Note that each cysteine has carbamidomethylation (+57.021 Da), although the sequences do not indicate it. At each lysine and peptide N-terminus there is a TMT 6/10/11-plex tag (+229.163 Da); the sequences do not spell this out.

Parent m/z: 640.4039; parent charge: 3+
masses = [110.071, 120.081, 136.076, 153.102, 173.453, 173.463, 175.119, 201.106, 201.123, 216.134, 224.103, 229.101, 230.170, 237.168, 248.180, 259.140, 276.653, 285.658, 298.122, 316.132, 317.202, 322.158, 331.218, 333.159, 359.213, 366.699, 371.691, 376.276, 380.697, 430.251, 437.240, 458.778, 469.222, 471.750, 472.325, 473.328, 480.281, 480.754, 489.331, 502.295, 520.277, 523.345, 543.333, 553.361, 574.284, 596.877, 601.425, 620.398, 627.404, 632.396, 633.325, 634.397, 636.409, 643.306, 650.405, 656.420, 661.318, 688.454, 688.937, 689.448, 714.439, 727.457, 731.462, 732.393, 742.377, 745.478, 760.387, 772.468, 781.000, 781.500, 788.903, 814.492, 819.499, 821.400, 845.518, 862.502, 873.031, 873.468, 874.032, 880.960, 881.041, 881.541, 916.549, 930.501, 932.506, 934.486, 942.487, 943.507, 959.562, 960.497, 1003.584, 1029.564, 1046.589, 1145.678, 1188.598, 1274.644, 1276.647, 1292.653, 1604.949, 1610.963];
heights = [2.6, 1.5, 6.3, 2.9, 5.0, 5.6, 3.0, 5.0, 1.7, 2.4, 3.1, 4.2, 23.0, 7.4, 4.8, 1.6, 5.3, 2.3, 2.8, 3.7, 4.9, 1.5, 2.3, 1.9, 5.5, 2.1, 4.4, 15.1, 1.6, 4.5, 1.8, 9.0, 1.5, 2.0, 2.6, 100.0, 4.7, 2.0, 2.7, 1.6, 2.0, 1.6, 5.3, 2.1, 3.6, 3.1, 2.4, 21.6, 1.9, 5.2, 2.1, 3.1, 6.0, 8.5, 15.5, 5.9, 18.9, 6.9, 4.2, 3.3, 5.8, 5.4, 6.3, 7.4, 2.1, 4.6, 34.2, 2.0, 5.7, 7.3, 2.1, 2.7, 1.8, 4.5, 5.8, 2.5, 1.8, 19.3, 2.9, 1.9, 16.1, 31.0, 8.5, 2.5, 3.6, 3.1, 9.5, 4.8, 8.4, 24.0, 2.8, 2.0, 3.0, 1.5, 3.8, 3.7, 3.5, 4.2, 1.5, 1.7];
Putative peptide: EALLASQKPFK
Conf.: 99%
Runners-up: nothing close
PTMs: only the fixed ones
Molecular formula: C81[13C]12H154N17[15N]3O22
Monoisotopic mass: 1918.1860 Da
Precursor mass error: +2.0 ppm
Matched intensity: 23%
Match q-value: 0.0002
Protein match: Protein FAM161A (FAM161A, Q3B820)
Neutral mass: 1918.190 Da
Matched peaks: 120.081 immonium F | 230.170 intact tag | 331.218 a1 | 359.213 b1 | 376.276 y1 | 430.251 b2 | 489.331 y4++ | 523.345 y2 | 543.333 b3 | 553.361 y5++ | 596.877 y6++ | 620.398 y3 | 632.396 y7++ | 634.397 prec-H2O+++ | 650.405 b8++ | 656.420 b4 | 688.937 y8++ | 727.457 b5 | 745.478 y9++ | 772.468 b10++ | 781.000 y10++ | 781.500 y10++ 13C | 814.492 b6

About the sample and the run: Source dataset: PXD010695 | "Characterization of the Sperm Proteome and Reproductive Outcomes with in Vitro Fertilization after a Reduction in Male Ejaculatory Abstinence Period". Taxonomy: Homo sapiens. The digesting enzyme was trypsin. Instrument used: Orbitrap Fusion. Fragmentation used: HCD.